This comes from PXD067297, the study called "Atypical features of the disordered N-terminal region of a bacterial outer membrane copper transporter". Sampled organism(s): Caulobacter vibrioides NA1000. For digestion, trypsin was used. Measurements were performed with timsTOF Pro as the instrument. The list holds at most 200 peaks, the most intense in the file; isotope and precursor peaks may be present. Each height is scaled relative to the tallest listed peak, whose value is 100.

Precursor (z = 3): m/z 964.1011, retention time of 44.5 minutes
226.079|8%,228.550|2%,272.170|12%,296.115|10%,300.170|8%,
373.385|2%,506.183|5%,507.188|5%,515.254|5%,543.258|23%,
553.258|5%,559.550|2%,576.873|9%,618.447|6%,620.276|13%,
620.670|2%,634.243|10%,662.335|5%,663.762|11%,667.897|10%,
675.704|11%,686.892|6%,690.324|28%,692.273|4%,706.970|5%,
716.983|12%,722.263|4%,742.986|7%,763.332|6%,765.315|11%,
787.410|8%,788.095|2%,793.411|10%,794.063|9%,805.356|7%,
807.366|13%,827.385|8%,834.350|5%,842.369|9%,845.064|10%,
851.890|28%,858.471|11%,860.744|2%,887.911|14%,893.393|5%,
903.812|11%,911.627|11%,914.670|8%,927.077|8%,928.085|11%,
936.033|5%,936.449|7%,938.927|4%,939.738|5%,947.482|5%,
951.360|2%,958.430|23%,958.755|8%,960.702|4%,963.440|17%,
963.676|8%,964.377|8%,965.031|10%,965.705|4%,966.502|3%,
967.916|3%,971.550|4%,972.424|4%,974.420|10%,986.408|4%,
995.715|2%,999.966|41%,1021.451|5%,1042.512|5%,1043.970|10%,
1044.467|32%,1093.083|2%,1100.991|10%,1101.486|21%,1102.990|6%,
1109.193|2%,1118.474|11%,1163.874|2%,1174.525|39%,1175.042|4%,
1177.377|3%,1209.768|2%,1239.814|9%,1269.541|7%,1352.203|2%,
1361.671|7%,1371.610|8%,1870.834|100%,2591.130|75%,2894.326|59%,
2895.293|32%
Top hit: LWNEFDSQPAGDFAHDDSDEAALALR
Confidence: strong, 90%
Chemical formula: C126H180N34O45; Error: -0.9 ppm; Explained intensity: 39%; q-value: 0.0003; Protein: Leucine--tRNA ligase (leuS, B8GW27); Location: 677-702; Species: Caulobacter vibrioides; Observed mass: 2889.281 Da
Annotated peaks: y8 at 858.471 | y16 2+ at 851.890 | y18 at 1870.834 | y19 2+ at 999.966 | y21 2+ at 1100.991 | y22 2+ at 1174.525 | y24 at 2591.130 | b2 at 300.170 | b4 at 543.258 | b5 at 690.324 | b6 at 805.356 | y10-H2O at 1042.512 | precursor-NH3 3+ at 958.430 | y21 2+ 13C at 1101.486